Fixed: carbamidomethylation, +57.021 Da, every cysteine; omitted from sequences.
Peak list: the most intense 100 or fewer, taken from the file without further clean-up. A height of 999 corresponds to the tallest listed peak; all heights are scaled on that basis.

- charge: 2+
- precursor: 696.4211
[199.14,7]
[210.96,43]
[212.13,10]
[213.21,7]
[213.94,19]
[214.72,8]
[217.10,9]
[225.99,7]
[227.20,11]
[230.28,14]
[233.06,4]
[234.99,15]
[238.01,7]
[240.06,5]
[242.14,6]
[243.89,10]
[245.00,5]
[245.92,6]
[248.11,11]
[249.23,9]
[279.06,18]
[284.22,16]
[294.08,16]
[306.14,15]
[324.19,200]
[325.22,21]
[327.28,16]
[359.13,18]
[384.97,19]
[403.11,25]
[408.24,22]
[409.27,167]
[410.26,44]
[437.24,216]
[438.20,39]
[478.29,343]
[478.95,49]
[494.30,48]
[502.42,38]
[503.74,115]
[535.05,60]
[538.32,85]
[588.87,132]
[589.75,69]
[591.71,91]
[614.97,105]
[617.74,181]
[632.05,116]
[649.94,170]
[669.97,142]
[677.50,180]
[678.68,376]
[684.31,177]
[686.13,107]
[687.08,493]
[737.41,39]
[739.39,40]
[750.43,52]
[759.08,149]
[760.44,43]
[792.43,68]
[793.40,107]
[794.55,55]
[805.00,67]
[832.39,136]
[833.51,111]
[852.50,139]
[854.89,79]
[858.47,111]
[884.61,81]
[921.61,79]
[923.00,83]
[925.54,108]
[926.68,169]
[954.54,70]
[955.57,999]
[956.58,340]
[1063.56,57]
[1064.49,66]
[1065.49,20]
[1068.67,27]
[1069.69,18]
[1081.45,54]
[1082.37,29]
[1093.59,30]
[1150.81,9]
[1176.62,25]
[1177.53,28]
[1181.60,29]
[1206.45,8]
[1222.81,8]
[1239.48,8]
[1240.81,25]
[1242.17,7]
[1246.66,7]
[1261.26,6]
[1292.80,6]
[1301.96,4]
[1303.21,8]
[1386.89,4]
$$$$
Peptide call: LPLLPPESPGPLR[+6.0201]
Certainty: very high
Modifications: a heavy SILAC label on R13
Calculated monoisotopic mass: 1390.8280 Da
Intensity explained: 39%
Cleavages seen: 5 of 12
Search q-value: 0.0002
Protein's organism: Homo sapiens
Peak assignments: 324.19 -> b3; 409.27 -> a4; 437.24 -> b4; 438.20 -> b4 M+1; 478.29 -> y9^2; 687.08 -> p-H2O^2; 760.44 -> b7; 858.47 -> y8; 955.57 -> y9; 956.58 -> y9 M+1; 1068.67 -> y10; 1069.69 -> y10 M+1; 1181.60 -> y11

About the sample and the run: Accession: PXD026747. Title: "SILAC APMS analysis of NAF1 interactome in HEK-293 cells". Material from Homo sapiens was analysed. Experimental condition: strain: Flp-In T-REx 293; material: cells; time: 3 h induction. The proteins underwent trypsin digestion. Instrument | LTQ Orbitrap Elite. Fragment masses are of low resolution, good to about 0.5 m/z.